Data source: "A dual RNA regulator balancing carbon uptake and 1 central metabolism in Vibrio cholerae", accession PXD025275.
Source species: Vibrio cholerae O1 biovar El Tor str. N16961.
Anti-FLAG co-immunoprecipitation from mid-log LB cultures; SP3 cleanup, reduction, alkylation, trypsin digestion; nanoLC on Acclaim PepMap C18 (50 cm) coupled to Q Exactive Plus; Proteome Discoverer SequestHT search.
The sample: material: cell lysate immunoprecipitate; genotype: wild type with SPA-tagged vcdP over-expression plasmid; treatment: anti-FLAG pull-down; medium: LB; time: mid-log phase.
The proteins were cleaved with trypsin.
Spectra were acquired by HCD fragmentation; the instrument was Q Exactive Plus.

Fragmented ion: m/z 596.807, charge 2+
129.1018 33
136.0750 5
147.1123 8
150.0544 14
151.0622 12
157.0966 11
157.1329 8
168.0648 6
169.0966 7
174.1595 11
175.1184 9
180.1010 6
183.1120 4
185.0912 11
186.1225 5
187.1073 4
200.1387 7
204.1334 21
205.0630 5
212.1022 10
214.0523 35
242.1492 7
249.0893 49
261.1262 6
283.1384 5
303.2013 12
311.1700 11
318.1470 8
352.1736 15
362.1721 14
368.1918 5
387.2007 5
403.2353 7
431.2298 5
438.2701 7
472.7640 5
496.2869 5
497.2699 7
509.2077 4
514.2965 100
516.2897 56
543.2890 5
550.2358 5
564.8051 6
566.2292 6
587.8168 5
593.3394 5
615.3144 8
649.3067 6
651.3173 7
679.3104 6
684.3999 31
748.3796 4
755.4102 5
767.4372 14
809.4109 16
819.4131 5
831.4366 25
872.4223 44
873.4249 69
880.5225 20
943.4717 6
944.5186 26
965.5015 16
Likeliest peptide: TM(ox)IM(ox)GIPNVGK [secure]
Mods: oxidation on M2 and oxidation on M4; Molecular formula: C50H89N13O16S2; Explained intensity: 50%; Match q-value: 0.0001; Source protein: Ribosome biogenesis GTPase A (VC_A0528, Q9KM60); Residues: 120-130; Organism: Vibrio cholerae; Order taken from the database: T1-M2, P7-N8
Matched peaks: 129.1018 y1-H2O, 147.1123 y1, 185.0912 b2-CH4SO, 186.1225 y2-H2O, 187.1073 y2-NH3, 204.1334 y2, 249.0893 b2, 303.2013 y3, 311.1700 internal PNV, 318.1470 internal IM(ox)G, 362.1721 b3, 368.1918 internal PNVG, 431.2298 internal IM(ox)GI, 472.7640 y9(2+), 497.2699 y5-NH3, 509.2077 b4, 514.2965 y5, 564.8051 precursor-CH4SO(2+), 566.2292 b5, 615.3144 b6-CH4SO, 651.3173 a6, 679.3104 b6, 684.3999 y7, 767.4372 y8-CH4SO, 831.4366 y8, 880.5225 y9-CH4SO, 944.5186 y9